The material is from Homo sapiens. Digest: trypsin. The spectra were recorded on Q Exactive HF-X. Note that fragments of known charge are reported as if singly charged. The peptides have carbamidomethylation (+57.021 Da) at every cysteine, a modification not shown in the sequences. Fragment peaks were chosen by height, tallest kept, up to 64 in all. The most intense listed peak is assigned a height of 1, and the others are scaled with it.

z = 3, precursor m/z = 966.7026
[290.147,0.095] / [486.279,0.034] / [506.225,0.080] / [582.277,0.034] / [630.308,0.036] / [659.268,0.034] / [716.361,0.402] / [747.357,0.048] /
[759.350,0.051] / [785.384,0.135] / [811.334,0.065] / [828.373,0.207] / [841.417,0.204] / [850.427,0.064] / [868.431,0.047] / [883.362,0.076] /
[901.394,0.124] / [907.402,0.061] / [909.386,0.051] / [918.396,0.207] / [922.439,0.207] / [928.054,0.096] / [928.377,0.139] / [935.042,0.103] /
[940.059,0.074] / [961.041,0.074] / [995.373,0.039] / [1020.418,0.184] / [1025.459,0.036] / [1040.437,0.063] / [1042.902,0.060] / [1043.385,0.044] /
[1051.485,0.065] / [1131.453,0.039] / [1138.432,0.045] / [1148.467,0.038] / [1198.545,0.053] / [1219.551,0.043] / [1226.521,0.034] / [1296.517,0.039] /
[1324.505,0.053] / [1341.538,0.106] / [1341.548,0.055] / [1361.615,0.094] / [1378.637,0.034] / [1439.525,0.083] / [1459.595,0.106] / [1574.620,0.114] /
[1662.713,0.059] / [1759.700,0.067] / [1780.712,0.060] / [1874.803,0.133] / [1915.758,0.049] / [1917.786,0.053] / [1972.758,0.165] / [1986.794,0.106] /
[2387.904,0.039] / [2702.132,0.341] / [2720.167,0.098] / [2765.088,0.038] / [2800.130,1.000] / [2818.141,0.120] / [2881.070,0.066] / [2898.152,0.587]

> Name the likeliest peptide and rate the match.
KGLNGCES(+79.97)PDADDYFEHS(+79.97)PLSEDR - 0.99

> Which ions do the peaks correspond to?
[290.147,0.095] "y2+" / [486.279,0.034] "n/a" / [506.225,0.080] "y4+" / [582.277,0.034] "n/a" / [630.308,0.036] "b6+" / [659.268,0.034] "n/a" / [716.361,0.402] "y6+" / [747.357,0.048] "n/a" /
[759.350,0.051] "b7+" / [785.384,0.135] "y7-H3PO4+" / [811.334,0.065] "n/a" / [828.373,0.207] "b8-H3PO4+" / [841.417,0.204] "n/a" / [850.427,0.064] "n/a" / [868.431,0.047] "n/a" / [883.362,0.076] "y7+" /
[901.394,0.124] "n/a" / [907.402,0.061] "n/a" / [909.386,0.051] "n/a" / [918.396,0.207] "n/a" / [922.439,0.207] "y8-H3PO4+" / [928.054,0.096] "n/a" / [928.377,0.139] "n/a" / [935.042,0.103] "n/a" /
[940.059,0.074] "n/a" / [961.041,0.074] "precursor-NH3+++" / [995.373,0.039] "n/a" / [1020.418,0.184] "y8+" / [1025.459,0.036] "n/a" / [1040.437,0.063] "n/a" / [1042.902,0.060] "b18-H3PO4++" / [1043.385,0.044] "n/a" /
[1051.485,0.065] "y9-H3PO4+" / [1131.453,0.039] "y9-H2O+" / [1138.432,0.045] "b10+" / [1148.467,0.038] "n/a" / [1198.545,0.053] "y10-H3PO4+" / [1219.551,0.043] "n/a" / [1226.521,0.034] "b12-H3PO4+" / [1296.517,0.039] "y10+" /
[1324.505,0.053] "b12+" / [1341.538,0.106] "b13-H3PO4+" / [1341.548,0.055] "n/a" / [1361.615,0.094] "y11-H3PO4+" / [1378.637,0.034] "n/a" / [1439.525,0.083] "b13+" / [1459.595,0.106] "y11+" / [1574.620,0.114] "y12+" /
[1662.713,0.059] "y14-H3PO4+" / [1759.700,0.067] "n/a" / [1780.712,0.060] "b16-H3PO4+" / [1874.803,0.133] "y16-H3PO4+" / [1915.758,0.049] "n/a" / [1917.786,0.053] "b17-H3PO4+" / [1972.758,0.165] "y16+" / [1986.794,0.106] "n/a" /
[2387.904,0.039] "y20-H3PO4+" / [2702.132,0.341] "n/a" / [2720.167,0.098] "n/a" / [2765.088,0.038] "n/a" / [2800.130,1.000] "n/a" / [2818.141,0.120] "n/a" / [2881.070,0.066] "n/a" / [2898.152,0.587] "n/a"